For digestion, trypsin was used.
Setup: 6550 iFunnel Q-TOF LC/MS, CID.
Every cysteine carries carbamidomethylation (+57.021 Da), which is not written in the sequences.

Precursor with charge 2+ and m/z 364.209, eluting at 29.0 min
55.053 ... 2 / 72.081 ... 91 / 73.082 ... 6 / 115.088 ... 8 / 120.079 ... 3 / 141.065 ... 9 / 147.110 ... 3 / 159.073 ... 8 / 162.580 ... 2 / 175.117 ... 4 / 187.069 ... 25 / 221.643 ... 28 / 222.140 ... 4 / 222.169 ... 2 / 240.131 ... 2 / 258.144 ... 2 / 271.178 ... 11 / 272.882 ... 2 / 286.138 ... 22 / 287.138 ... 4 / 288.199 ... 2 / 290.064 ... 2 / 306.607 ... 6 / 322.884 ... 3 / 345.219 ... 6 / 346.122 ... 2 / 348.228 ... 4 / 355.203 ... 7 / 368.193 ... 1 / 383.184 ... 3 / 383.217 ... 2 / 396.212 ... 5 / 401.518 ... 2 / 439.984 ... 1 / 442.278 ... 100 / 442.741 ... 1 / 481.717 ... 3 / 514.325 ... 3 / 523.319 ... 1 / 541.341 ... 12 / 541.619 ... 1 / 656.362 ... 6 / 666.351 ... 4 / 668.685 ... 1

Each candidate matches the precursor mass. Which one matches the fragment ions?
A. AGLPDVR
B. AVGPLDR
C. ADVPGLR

Pick C, ADVPGLR. Matched b and y ions per candidate: 2 for A, 2 for B and 10 for C.

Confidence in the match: high
Annotated peaks:
* 175.117 = y1
* 288.199 = y2
* 345.219 = y3
* 442.278 = y4
* 221.643 = y4^2
* 541.341 = y5
* 271.178 = y5^2
* 656.362 = y6
* 187.069 = b2
* 286.138 = b3
* 383.184 = b4
* 159.073 = a2
* 258.144 = a3
* 355.203 = prec-18^2
* 72.081 = immonium V